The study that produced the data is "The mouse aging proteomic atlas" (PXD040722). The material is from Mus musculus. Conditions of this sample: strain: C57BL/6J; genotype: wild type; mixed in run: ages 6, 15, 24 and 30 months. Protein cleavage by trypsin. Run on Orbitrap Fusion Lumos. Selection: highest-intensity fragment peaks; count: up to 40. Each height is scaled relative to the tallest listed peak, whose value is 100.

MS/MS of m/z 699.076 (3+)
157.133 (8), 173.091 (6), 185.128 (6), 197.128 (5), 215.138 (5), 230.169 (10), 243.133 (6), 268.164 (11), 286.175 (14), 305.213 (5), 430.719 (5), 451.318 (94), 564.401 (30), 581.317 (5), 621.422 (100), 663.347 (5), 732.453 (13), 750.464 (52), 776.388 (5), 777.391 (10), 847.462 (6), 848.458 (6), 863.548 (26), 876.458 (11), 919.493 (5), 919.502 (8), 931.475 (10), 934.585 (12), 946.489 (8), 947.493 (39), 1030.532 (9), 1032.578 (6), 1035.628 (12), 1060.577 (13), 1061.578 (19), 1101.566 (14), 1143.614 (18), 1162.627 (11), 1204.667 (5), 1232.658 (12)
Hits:
#1 [TMTpro]-EVEN[Deamidated]VAITALEGLK[TMTpro]	low, 45%
Assigned peaks: 157.133 -> internal-AI-CO; 173.091 -> internal-TA; 185.128 -> internal-AI; 197.128 -> internal-IT-H2O; 215.138 -> internal-IT; 243.133 -> internal-LE; 268.164 -> internal-AIT-H2O; 286.175 -> internal-AIT; 305.213 -> tag ion; 451.318 -> y1+; 564.401 -> y2+; 621.422 -> y3+; 732.453 -> y4-H2O+; 750.464 -> y4+; 777.391 -> b4+; 863.548 -> y5+; 876.458 -> b5+; 919.502 -> a6+; 934.585 -> y6+; 947.493 -> b6+; 1032.578 -> a7+; 1035.628 -> y7+; 1060.577 -> b7+; 1143.614 -> b8-H2O+; 1204.667 -> a9+; 1232.658 -> b9+